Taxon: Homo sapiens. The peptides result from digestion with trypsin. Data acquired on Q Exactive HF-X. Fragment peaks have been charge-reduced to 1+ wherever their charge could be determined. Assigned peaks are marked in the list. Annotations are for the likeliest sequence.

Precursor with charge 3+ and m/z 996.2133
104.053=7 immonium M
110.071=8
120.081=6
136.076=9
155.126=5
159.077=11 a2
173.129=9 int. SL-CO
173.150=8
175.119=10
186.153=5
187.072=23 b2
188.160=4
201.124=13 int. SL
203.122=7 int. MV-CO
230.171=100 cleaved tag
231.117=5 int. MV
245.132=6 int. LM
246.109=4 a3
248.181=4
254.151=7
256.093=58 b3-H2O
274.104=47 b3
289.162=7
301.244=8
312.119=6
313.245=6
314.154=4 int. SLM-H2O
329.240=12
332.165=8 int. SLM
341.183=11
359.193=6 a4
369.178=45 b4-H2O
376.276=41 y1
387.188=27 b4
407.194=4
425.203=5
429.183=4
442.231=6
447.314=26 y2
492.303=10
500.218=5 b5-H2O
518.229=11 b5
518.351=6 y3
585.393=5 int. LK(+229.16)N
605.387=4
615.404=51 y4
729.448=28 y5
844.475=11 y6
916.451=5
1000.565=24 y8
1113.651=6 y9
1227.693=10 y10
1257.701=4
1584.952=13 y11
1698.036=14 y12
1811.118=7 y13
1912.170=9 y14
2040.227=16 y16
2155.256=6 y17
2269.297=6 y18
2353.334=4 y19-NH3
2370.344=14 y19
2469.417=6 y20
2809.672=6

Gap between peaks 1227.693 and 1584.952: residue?
With a residue mass of 357.258, lysine (K) with a TMT 6/10/11-plex tag matches the gap of 357.259.

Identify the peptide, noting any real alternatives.
DASLMVTNDGATILK(+229.16)NIGVDNPAAK(+229.16)
Assignment confidence: 99%
Alternatives: n/a

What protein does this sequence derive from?
T-complex protein 1 subunit beta (CCT2, P78371), residues 58 to 82.